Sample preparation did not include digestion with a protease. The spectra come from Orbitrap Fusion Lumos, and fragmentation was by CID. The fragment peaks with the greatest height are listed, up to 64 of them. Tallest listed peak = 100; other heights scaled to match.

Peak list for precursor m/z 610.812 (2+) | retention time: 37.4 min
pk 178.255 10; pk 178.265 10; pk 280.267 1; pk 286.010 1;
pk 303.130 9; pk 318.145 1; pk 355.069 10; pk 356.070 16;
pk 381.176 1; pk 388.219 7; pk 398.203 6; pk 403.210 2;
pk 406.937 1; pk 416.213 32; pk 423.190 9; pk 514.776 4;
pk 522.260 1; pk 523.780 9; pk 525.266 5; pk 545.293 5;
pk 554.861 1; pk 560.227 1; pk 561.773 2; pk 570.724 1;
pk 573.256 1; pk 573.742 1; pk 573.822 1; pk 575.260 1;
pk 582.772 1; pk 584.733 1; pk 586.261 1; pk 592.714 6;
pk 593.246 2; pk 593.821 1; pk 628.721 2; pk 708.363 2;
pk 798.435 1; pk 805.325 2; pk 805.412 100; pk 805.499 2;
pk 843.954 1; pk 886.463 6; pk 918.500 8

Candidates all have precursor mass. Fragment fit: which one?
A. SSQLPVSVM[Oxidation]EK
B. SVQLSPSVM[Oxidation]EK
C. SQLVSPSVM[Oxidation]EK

Answer: A (SSQLPVSVM[Oxidation]EK). For the b and y ions, the match counts are 10 for A, 3 for B and 3 for C.

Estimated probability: 99%
Ion assignments: 805.412 is y7, 416.213 is b4, 523.780 is y9++, 423.190 is y3, 303.130 is b3, 918.500 is y8, 388.219 is a4, 398.203 is b4-H2O, 545.293 is y5-CH4SO, 514.776 is y9-H2O++, 403.210 is y7++, 708.363 is y6, 522.260 is y4, 798.435 is b8